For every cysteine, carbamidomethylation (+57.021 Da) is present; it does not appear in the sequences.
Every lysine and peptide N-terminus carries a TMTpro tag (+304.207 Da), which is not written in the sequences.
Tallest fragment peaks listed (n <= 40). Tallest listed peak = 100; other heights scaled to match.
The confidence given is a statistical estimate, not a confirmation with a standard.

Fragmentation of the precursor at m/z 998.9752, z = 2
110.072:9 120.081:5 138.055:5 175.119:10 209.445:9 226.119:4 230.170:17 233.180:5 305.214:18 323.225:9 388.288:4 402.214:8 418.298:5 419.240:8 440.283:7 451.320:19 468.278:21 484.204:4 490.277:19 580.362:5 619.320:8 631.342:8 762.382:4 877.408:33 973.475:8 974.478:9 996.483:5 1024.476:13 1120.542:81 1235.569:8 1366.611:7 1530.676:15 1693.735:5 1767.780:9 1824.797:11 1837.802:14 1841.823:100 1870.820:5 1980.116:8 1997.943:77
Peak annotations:
mz,ion
175.119,y1 +R
419.240,y3 +PF
490.277,y4 +A
619.320,y5 +E
973.475,y8 +PQE
1120.542,y9 +F
1235.569,y10 +D
1366.611,y11 +M
468.278,b1 +Y
631.342,b2 +Y
762.382,b3 +M
877.408,b4 +D
1024.476,b5 +F
402.214,y3-NH3
440.283,a1
996.483,a5
484.204,internal-PQEE
120.081,F immonium
305.214,tag ion
974.478,y8 isotope
Top hit: YYMDFPQEEAPFR
Reliability: 99%
Chemical formula: C87[13C]7H130N18[15N]2O26S
Calculated mass: 1995.9361 Da
Precursor mass error: -0.1 ppm
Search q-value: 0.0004
From protein: Leucine-rich repeat-containing protein 51 (TBCEL, A0A9F2NH37)
Residues: 307-319
Organism: Python bivittatus
Observed mass: 1995.936 Da
Residues the ladder does not order: P6-E8, P11-F12

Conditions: Source organism: Python bivittatus. Experimental condition: material: heart ventricle tissue; mixed: pooled feeding timepoints (TMT multiplex). Enzyme: trypsin. The peptides were measured on Q Exactive HF-X. Multiply charged fragments may be listed at their singly charged m/z, since the data were charge-deconvoluted.